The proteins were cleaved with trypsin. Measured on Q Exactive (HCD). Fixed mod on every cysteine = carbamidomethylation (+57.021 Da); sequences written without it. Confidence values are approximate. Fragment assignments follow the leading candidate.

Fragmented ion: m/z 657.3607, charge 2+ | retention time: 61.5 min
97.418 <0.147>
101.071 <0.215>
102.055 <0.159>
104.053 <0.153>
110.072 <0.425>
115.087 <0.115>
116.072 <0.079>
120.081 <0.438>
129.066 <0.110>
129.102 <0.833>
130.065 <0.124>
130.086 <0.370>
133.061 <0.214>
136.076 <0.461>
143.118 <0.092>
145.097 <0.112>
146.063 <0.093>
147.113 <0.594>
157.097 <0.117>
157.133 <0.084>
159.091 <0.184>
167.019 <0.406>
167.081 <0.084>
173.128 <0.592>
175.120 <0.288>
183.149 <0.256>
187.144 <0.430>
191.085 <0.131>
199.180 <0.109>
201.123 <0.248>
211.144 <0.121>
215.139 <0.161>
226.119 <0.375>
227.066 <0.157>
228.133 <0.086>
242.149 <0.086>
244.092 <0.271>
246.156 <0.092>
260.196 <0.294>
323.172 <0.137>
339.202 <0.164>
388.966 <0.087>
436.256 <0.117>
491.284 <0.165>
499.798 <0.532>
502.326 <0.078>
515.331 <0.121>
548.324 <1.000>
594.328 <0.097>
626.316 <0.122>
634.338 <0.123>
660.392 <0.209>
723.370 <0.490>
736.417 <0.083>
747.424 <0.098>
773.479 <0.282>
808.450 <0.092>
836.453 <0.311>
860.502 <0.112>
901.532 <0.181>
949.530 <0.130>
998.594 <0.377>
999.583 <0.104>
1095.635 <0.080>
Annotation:
m/z 147.113: y1 +K
m/z 260.196: y2 +L
m/z 502.326: y4 +EI
m/z 660.392: y6 +SA
m/z 773.479: y7 +I
m/z 901.532: y8 +Q
m/z 998.594: y9 +P
m/z 499.798: y9^2
m/z 1095.635: y10 +P
m/z 548.324: y10^2
m/z 129.102: y1-18
m/z 130.086: y1-17
m/z 491.284: y9-17^2
m/z 191.085: a2
m/z 323.172: int. PPQ
m/z 339.202: int. PQI
m/z 436.256: int. PPQI
m/z 594.328: int. PPQISA
m/z 626.316: int. PQISAE
m/z 101.071: imm. Q
m/z 102.055: imm. E
m/z 104.053: imm. M
Peptide call: M(ox)APPQISAEILK
Reliability: confident
PTMs: oxidation on M1; Chemical formula: C58H100N14O18S; Error: +0.6 ppm; Explained intensity: 43%; Cleavages seen: 8 of 11; Precursor neutral mass: 1312.707 Da; Order taken from the database: M1-A2, S7-A8, E9-I10